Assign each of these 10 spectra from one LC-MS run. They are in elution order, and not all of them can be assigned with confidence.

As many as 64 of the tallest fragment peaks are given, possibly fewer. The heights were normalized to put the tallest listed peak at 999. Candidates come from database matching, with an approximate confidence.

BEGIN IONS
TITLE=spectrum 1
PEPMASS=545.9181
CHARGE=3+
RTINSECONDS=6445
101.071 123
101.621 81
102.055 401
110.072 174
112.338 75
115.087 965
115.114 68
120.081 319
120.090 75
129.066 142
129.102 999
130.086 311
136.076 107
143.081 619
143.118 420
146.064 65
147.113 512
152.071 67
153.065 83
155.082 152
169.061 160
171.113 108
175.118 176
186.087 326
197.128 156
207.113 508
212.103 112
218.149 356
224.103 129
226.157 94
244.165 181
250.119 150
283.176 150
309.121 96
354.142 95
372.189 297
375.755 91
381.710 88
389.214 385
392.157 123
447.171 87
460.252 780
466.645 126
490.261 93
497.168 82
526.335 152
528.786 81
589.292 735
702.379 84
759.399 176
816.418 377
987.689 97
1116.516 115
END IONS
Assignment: AAVGQES[Phospho]PGGLEAGNAK, probability 99%
Modified residues: phosphorylation on S7
Chemical formula: C64H107N20O28P
Order not fixed by the main ion series: V3-P8, G14-N15
Peak identities: 129.102: y(1)-H2O | 115.087: a(2) | 460.252: y(5) | 589.292: y(6) | 143.081: b(2) | 147.113: y(1) | 143.118: int(AV-CO) | 102.055: imm. E | 389.214: y(4) | 816.418: y(9) | 218.149: y(2) | 186.087: int(GQ) | 130.086: y(1)-NH3 | 372.189: y(4)-NH3 | 759.399: y(8) | 155.082: int(PG) | 129.066: int(AG) | 101.071: imm. Q | 212.103: int(PGG) | 171.113: int(AV) | 702.379: y(7)

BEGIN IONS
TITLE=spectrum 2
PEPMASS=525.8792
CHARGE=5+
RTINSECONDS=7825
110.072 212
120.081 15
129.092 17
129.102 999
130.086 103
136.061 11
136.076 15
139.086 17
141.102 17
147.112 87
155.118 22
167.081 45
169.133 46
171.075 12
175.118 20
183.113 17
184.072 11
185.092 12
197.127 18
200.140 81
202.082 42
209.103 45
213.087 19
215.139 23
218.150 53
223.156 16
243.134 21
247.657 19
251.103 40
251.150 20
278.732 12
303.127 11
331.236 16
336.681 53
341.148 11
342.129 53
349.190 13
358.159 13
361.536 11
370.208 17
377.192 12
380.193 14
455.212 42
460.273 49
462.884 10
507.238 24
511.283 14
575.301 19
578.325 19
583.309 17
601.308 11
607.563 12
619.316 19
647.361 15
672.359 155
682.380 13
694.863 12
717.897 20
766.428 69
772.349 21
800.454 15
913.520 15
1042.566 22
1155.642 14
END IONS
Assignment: AKTS[Phospho]PVKSNTPAAHLEIKPDELAK, probability 50% or AKTSPVKSNT[Phospho]PAAHLEIKPDELAK, probability 30% or AKTSPVKS[Phospho]NTPAAHLEIKPDELAK, probability 10% or AKT[Phospho]SPVKSNTPAAHLEIKPDELAK, probability 5%
Peak identities for the first candidate: 129.102: y(1)-H2O | 110.072: imm. H | 672.359: y(6) | 130.086: y(1)-NH3 | 147.112: y(1) | 200.140: b(2) | 766.428: y(14)^2 | 218.150: y(2) | 336.681: y(6)^2 | 342.129: int(PDE) | 460.273: y(4) | 455.212: int(PDEL) | 1042.566: y(9) | 717.897: y(13)^2 | 619.316: int(PAAHLE) | 575.301: y(5) | 578.325: y(10)^2 | 183.113: b(2)-NH3 | 370.208: b(4)-H3PO4 | 331.236: y(3) | 800.454: y(7) | 913.520: y(8) | 511.283: y(14)^3 | 1155.642: y(10) | 380.193: int(HLE) | 682.380: y(12)^2 | 358.159: int(DEL) | 377.192: int(PAAH) | 303.127: int(SNT)

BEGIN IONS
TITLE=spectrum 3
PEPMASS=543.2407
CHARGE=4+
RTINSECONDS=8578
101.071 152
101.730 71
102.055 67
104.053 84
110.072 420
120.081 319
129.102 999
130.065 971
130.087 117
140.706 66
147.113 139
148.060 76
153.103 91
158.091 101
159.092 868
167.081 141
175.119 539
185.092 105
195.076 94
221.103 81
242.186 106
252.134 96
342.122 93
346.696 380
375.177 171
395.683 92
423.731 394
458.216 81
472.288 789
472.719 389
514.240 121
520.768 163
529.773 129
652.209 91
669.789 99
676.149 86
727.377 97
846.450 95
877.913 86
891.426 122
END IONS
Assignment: KLSSWDQAET[Phospho]PGHT[Phospho]PSLR, probability 85%
Modified residues: phosphorylation on T10 and phosphorylation on T14
Chemical formula: C87H138N26O35P2
Order not fixed by the main ion series: K1-L2, S3-T10, P11-G12, H13-T14, P15-L17
Peak identities: 159.092: imm. W | 472.288: y(4) | 175.119: y(1) | 110.072: imm. H | 423.731: y(8)-H3PO4^2 | 472.719: y(8)^2 | 346.696: y(6)-H3PO4^2 | 101.071: imm. Q | 167.081: int(PS-H2O) | 242.186: b(2) | 185.092: int(PS) | 158.091: y(1)-NH3 | 395.683: y(6)^2 | 102.055: imm. E

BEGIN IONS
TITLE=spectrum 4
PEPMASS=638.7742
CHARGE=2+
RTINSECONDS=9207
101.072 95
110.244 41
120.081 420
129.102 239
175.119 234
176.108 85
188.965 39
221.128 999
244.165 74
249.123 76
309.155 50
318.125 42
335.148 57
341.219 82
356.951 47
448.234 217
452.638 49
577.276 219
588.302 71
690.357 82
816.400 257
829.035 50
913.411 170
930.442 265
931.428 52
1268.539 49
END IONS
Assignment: TFNGS[Phospho]IELC[Carbamidomethyl]R, probability 99%
Modified residues: phosphorylation on S5 and carbamidomethylation on C9
Chemical formula: C50H82N15O20PS
Order not fixed by the main ion series: T1-F2, N3-S5
Peak identities: 221.128: a(2) | 120.081: imm. F | 930.442: y(8)-H3PO4 | 816.400: y(7)-H3PO4 | 175.119: y(1) | 577.276: y(4) | 448.234: y(3) | 690.357: y(5) | 249.123: b(2) | 335.148: y(2) | 318.125: y(2)-NH3

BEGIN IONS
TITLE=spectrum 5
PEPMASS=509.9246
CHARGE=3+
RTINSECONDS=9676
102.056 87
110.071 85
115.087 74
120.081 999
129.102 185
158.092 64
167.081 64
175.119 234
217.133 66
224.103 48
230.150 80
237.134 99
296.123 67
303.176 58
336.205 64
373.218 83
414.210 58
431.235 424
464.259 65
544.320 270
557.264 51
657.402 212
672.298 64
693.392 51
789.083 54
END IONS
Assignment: TKST[Phospho]PFELIQQR, probability 65% or TKS[Phospho]TPFELIQQR, probability 30%
Peak identities for the first candidate: 120.081: imm. F | 431.235: y(3) | 544.320: y(4) | 175.119: y(1) | 657.402: y(5) | 102.056: imm. E | 230.150: b(2) | 158.092: y(1)-NH3 | 303.176: y(2) | 414.210: y(3)-NH3

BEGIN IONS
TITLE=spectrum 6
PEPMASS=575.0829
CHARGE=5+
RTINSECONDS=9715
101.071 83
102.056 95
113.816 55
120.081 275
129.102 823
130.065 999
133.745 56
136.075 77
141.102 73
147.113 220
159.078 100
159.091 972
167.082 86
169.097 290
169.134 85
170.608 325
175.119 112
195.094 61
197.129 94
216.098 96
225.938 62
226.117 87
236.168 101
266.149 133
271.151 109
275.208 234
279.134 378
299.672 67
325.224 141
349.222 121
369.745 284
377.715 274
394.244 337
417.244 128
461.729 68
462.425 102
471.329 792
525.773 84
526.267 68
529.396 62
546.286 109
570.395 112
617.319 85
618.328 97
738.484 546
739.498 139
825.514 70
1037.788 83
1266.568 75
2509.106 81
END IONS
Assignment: KPPAPPS[Phospho]PVQSQS[Phospho]PSTNWSPAVPVKK, probability 50% or KPPAPPS[Phospho]PVQSQSPS[Phospho]TNWSPAVPVKK, probability 10% or KPPAPPS[Phospho]PVQS[Phospho]QSPSTNWSPAVPVKK, probability 10% or KPPAPPS[Phospho]PVQSQSPSTNWS[Phospho]PAVPVKK, probability 5%
Peak identities for the first candidate: 159.091: imm. W | 129.102: y(1)-H2O | 471.329: y(4) | 738.484: y(7) | 394.244: b(4) | 169.097: int(PA) | 369.745: y(7)^2 | 377.715: b(8)-H3PO4^2 | 275.208: y(2) | 147.113: y(1) | 325.224: int(PVK) | 266.149: int(PPA) | 570.395: y(5) | 236.168: y(4)^2 | 216.098: int(QS) | 197.129: int(PV) | 169.134: int(PV-CO) | 101.071: imm. Q | 1266.568: y(23)-NH3^2 | 141.102: int(PA-CO) | 825.514: y(8)

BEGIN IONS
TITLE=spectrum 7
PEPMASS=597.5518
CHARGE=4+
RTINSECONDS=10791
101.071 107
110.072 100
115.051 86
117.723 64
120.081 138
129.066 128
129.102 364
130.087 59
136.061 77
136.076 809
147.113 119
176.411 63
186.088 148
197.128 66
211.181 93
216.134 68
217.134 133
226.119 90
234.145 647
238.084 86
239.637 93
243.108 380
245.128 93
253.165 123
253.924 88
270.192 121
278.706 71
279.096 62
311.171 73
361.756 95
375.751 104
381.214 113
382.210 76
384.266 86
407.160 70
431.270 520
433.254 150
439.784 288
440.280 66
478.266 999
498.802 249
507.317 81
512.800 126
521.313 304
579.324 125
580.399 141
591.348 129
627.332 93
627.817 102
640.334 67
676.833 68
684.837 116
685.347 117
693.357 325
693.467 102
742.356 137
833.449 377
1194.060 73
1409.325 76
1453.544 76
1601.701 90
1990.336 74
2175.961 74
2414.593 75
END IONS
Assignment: LRKLS[Phospho]LGQYDNDAGGQLPFSK, probability 99%
Modified residues: phosphorylation on S5
Chemical formula: C102H164N29O35P
Order not fixed by the main ion series: L1-R2, K3-D10, G14-Q16
Peak identities: 478.266: y(4) | 136.076: imm. Y | 234.145: y(2) | 243.108: int(GGQ) | 833.449: y(8) | 129.102: y(1)-H2O | 693.357: b(12)-H3PO4^2 | 521.313: b(9)-H3PO4^2 | 439.784: b(8)-H3PO4^2 | 186.088: int(GQ) | 580.399: b(5)-H3PO4 | 120.081: imm. F | 742.356: b(12)^2 | 217.134: int(PF-CO) | 591.348: y(5) | 129.066: int(AG) | 253.165: b(2)-NH3 | 270.192: b(2) | 147.113: y(1) | 684.837: b(11)^2 | 381.214: y(3) | 101.071: imm. Q | 375.751: b(7)-H3PO4^2 | 627.817: b(10)^2 | 693.467: b(6)-H3PO4 | 245.128: int(PF) | 239.637: y(4)^2 | 115.051: int(GG) | 407.160: int(QYD) | 216.134: y(2)-H2O | 279.096: int(YD) | 130.087: y(1)-NH3

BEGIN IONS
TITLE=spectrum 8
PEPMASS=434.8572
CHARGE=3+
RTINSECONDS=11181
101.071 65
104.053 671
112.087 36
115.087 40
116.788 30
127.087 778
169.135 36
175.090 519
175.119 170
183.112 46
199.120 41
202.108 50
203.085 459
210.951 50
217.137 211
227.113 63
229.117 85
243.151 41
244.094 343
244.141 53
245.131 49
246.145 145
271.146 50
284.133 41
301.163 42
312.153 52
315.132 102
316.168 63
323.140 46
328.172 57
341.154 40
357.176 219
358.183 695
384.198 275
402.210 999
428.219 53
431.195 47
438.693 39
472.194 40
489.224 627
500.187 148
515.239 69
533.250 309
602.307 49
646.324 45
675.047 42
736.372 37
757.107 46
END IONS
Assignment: AMLDQLMGTS[Phospho]R, probability 95% or AMLDQLMGT[Phospho]SR, probability 5%
Modified residues: phosphorylation on S10
Chemical formula: C49H88N15O20PS2
Order not fixed by the main ion series: A1-M2, Q5-M7, G8-S10
Peak identities for the first candidate: 402.210: y(4)-H3PO4 | 104.053: imm. M | 175.090: a(2) | 203.085: b(2) | 244.094: int(DQ) | 533.250: y(5)-H3PO4 | 357.176: int(LDQ) | 217.137: int(ML-CO) | 175.119: y(1) | 500.187: y(4) | 229.117: int(LD) | 101.071: imm. Q | 316.168: b(3) | 244.141: y(2)-H3PO4 | 245.131: int(ML) | 431.195: b(4) | 112.087: imm. R-NH3

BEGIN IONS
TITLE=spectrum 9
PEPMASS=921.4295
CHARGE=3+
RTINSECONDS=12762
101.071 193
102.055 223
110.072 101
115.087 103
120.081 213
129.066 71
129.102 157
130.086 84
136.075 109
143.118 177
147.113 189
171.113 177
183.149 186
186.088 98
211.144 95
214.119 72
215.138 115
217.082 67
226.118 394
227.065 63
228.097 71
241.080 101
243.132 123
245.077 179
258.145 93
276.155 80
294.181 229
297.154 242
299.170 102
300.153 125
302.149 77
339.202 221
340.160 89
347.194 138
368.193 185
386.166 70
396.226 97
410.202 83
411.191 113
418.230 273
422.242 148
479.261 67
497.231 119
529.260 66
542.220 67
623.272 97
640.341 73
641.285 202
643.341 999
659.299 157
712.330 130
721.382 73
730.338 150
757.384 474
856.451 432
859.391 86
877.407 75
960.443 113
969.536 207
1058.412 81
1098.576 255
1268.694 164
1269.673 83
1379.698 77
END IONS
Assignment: SSGTAS[Phospho]SVAFT[Phospho]PLQGLEIVNPQAAEK, probability 20% or S[Phospho]SGTASSVAFT[Phospho]PLQGLEIVNPQAAEK, probability 20% or SSGTASS[Phospho]VAFT[Phospho]PLQGLEIVNPQAAEK, probability 20% or SS[Phospho]GTASSVAFT[Phospho]PLQGLEIVNPQAAEK, probability 20%
Peak identities for the first candidate: 643.341: y(6) | 757.384: y(7) | 856.451: y(8) | 226.118: int(PQ) | 418.230: y(4) | 1098.576: y(10) | 297.154: int(PQA) | 102.055: imm. E | 339.202: int(PLQ) | 120.081: imm. F | 969.536: y(9) | 101.071: imm. Q | 147.113: y(1) | 183.149: int(PL-CO) | 368.193: int(PQAA) | 143.118: int(VA-CO) | 171.113: int(VA) | 1268.694: y(12) | 129.102: y(1)-H2O | 659.299: b(8)-H3PO4 | 730.338: b(9)-H3PO4 | 347.194: y(3) | 300.153: int(GLE) | 243.132: int(LE) | 215.138: int(LE-CO) | 299.170: int(LQG) | 186.088: int(QG) | 396.226: int(PLQG) | 211.144: int(PL) | 258.145: y(2)-H2O | 340.160: int(NPQ) | 130.086: y(1)-NH3 | 1058.412: b(11)-H3PO4 | 276.155: y(2) | 877.407: b(10)-H3PO4 | 214.119: int(VN) | 386.166: b(5)-H2O | 529.260: y(5)-NH3

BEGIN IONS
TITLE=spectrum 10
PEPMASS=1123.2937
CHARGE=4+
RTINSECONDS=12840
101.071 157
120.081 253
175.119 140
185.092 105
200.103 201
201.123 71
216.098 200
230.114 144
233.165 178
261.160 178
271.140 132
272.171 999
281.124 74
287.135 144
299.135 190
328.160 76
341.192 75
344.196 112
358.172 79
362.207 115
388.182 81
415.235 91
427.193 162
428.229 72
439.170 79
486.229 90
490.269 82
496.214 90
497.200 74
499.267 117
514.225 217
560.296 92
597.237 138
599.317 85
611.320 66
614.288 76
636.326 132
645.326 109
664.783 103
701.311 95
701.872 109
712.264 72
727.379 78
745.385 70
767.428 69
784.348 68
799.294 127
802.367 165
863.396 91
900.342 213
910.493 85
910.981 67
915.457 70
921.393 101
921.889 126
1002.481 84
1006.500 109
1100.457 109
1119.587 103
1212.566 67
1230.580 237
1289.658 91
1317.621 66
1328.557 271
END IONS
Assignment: FLTAGPSAFNITSLISQAAQLSTQDIPLHEGIQM[Oxidation]ERDT[Phospho]HR, probability 25% or FLTAGPSAFNITS[Phospho]LISQAAQLSTQDIPLHEGIQM[Oxidation]ERDTHR, probability 15% or FLTAGPSAFNIT[Phospho]SLISQAAQLSTQDIPLHEGIQM[Oxidation]ERDTHR, probability 5% or FLTAGPSAFNITSLIS[Phospho]QAAQLSTQDIPLHEGIQM[Oxidation]ERDTHR, probability 5%
Peak identities for the first candidate: 120.081: imm. F | 261.160: b(2) | 233.165: a(2) | 101.071: imm. Q | 287.135: int(SQA) | 230.114: int(TAG) | 175.119: y(1) | 271.140: int(QAA) | 362.207: b(3) | 344.196: b(3)-H2O | 1006.500: b(10) | 1119.587: b(11) | 1289.658: b(13)-H2O | 415.235: b(4)-H2O | 490.269: b(5) | 358.172: int(SQAA) | 727.379: b(8)-H2O | 745.385: b(8) | 915.457: y(15)-H3PO4^2

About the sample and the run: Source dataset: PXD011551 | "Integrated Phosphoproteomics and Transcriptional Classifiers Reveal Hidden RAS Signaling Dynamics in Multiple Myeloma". The specimen is from Homo sapiens. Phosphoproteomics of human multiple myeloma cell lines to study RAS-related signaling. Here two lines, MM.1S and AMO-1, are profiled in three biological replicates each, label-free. Sample conditions: health: multiple myeloma; strain: MM.1S; extract: phosphopeptide enrichment (Fe3+-IMAC). Peptides were produced with trypsin as the protease. Instrument = Q Exactive Plus; fragmentation = HCD.